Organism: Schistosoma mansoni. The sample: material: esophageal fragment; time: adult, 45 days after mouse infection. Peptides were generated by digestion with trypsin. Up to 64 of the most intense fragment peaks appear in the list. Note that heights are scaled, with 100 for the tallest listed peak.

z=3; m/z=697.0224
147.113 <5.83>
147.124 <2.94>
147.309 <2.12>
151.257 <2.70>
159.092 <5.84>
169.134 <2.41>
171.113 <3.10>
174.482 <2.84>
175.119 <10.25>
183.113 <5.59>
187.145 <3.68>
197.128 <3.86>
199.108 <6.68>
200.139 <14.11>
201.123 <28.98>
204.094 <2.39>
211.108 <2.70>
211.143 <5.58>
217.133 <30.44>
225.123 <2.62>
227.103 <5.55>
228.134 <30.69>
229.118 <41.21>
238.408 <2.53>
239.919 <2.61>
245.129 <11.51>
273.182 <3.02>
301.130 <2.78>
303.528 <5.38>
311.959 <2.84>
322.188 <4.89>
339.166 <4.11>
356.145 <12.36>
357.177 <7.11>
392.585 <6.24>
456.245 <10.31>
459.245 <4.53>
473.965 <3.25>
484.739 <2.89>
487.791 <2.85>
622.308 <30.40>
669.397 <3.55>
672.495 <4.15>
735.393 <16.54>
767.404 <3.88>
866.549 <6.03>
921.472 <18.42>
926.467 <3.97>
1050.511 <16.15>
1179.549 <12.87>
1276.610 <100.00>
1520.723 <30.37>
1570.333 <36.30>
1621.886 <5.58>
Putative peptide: VEINIPFPEEWIYHFR, confident, 99%
Modified residues: none | Calculated mass: 2088.0469 Da | Explained intensity: 77% | Backbone bonds with an ion: 12 of 15 | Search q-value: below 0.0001
Matched peaks:
159.092,immonium W
175.119,y1
199.108,PE-28 internal
200.139,IN-28 internal
201.123,a2
211.108,b2-18
211.143,IP internal
217.133,PF-28 internal
227.103,PE internal
228.134,IN internal
229.118,b2
245.129,PF internal
301.130,YH internal
322.188,y2
339.166,EIN-18 internal
356.145,PEE internal
357.177,EIN internal
456.245,b4
459.245,y3
622.308,y4
735.393,y5
921.472,y6
1050.511,y7
1179.549,y8
1276.610,y9
1520.723,y11